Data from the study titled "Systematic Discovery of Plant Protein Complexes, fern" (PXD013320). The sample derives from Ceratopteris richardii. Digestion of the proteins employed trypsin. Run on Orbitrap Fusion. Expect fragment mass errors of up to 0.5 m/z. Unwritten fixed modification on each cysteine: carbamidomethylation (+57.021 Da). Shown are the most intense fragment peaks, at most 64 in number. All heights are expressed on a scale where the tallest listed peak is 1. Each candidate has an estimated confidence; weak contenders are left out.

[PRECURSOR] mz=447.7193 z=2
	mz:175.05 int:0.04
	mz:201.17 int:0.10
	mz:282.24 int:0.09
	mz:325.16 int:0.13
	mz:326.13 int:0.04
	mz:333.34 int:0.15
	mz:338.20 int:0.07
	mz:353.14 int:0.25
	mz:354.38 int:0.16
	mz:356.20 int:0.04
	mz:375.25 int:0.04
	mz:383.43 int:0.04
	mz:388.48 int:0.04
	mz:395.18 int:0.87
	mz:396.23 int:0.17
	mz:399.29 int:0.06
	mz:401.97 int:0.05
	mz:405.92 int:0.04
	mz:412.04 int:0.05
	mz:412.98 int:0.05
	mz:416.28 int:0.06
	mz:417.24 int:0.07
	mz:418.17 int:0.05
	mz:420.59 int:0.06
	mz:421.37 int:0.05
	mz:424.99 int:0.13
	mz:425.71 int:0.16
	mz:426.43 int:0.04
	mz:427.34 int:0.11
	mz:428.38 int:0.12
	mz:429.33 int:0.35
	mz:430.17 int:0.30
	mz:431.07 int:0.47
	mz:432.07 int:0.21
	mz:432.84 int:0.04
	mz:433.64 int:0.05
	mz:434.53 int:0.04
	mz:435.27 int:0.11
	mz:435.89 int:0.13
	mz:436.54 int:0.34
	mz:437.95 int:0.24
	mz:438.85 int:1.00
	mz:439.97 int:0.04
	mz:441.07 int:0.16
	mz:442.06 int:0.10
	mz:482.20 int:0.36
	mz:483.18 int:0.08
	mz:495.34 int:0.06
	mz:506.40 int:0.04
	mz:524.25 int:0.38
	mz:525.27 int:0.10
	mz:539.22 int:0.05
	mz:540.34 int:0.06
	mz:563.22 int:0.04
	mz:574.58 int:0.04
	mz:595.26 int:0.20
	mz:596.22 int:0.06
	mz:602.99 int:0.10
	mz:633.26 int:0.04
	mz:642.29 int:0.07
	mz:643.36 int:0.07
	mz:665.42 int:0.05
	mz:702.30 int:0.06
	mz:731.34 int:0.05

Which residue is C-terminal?
Arginine (R).

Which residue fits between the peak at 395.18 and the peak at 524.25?
The spacing of 129.07 matches glutamate (E), whose residue mass is 129.04.

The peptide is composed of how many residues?
The peptide is 8 residues long.

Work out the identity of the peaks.
175.05 is y1 +R, 338.20 is y2 +Y, 395.18 is y3 +G, 524.25 is y4 +E, 595.26 is y5 +A, 282.24 is b3-H2O, 353.14 is b4-H2O, 482.20 is b5-H2O, 539.22 is b6-H2O, 702.30 is b7-H2O, 438.85 is precursor-H2O^2, 396.23 is y3 M+1, 483.18 is b5-H2O M+1, 525.27 is y4 M+1, 596.22 is y5 M+1

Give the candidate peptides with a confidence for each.
EGLAEGYR (prob. 0.99)

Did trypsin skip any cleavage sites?
No missed sites.

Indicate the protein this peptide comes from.
Malic enzyme (KP509_22G025900, A0A8T2S3G5), residues 574 to 581.